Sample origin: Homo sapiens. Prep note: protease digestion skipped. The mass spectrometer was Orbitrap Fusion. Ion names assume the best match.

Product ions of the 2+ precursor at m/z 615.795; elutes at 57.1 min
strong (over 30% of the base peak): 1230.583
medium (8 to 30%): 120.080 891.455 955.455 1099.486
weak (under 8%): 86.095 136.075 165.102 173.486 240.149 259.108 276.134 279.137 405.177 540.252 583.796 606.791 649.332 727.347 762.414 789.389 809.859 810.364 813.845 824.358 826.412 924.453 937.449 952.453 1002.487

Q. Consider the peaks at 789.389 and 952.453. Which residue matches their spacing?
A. The interval measures 163.064 and matches tyrosine (Y), residue mass 163.063.

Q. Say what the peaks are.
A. y2+ +M[Oxidation]L at 279.137; y5+ +REY at 727.347; y6+ +V at 826.412; y7+ +E at 955.455; b2+ +FQ at 276.134; b3+ +E at 405.177; b6+ +VRE at 789.389; b7+ +Y at 952.453; b8+ +M[Oxidation] at 1099.486; y6-CH4SO+ at 762.414; y7-CH4SO+ at 891.455; y7-H2O+ at 937.449; b2-NH3+ at 259.108; a7+ at 924.453; precursor-CH4SO++ at 583.796; precursor-H2O++ at 606.791; precursor+ at 1230.583; imm(L/I) at 86.095; imm(F) at 120.080; imm(Y) at 136.075

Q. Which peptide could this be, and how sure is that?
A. FQEVREYM[Oxidation]L
Certainty: high